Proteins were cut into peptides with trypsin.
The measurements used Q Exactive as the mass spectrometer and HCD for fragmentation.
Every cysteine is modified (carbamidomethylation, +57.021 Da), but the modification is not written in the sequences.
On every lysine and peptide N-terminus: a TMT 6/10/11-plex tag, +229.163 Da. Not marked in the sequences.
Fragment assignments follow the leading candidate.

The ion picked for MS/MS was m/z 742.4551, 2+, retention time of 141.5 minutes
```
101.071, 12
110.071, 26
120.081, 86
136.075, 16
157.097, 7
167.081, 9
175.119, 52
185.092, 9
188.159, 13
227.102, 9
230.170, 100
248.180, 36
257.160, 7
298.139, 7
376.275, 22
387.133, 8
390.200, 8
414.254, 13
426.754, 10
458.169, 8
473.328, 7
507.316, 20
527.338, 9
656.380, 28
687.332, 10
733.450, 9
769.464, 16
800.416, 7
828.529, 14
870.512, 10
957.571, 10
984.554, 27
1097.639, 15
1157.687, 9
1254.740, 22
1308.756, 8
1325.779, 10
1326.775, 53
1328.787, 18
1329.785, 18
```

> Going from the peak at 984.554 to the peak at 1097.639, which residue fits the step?
A difference of 113.085 is observed; it matches leucine or isoleucine (L/I), residue mass 113.084.

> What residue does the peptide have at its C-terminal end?
R = arginine.

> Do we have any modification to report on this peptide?
No, nothing to report.

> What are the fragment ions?
175.119 y1 +R
828.529 y7
957.571 y8 +E
1157.687 y10 +SI
414.254 b2 +PS
527.338 b3 +I
656.380 b4 +E
769.464 b5 +L
870.512 b6 +T
984.554 b7 +N
1097.639 b8 +L
257.160 y2-NH3
733.450 prec-H2O²⁺
230.170 cleaved tag

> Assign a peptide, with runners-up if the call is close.
1) PSIELTNLLVR (99%)